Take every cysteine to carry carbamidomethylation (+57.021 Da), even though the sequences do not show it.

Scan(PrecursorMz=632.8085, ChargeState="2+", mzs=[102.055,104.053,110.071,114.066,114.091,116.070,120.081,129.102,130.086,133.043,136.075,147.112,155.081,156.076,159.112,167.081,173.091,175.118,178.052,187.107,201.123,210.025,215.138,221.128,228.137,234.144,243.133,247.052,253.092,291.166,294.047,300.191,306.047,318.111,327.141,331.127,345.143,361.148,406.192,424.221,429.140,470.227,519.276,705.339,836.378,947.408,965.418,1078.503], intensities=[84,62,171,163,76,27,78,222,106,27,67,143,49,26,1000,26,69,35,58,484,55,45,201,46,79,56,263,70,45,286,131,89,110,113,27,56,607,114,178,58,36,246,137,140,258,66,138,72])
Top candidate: SVIEMADLDGSK (prob. 99%)
Precursor mass error: +0.6 ppm
Source protein: Pro-epidermal growth factor (Egf, P07522)
Residues: 666-677
Species: Rattus norvegicus
Measured neutral mass: 1263.602 Da
Peptide ends: one end was not made by the enzyme
Residues whose order the peaks leave open: S1-V2, A6-D7
Interpreted peaks: 102.06 is immonium E | 104.05 is immonium M | 129.10 is y1-H2O | 130.09 is y1-NH3 | 147.11 is y1 | 159.11 is a2 | 187.11 is b2 | 215.14 is int. IE-CO | 234.14 is y2 | 243.13 is int. IE | 291.17 is y3 | 300.19 is b3 | 318.11 is int. MAD | 406.19 is y4 | 519.28 is y5 | 705.34 is y7 | 836.38 is y8 | 947.41 is y9-H2O | 965.42 is y9 | 1078.50 is y10

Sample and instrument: The biological source of the sample is Rattus norvegicus. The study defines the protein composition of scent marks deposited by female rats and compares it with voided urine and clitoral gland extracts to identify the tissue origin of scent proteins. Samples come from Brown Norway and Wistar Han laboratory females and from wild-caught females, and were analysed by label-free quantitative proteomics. Sample conditions: method: nanoLC-MS/MS, data-dependent acquisition, label-free. Protein cleavage by trypsin.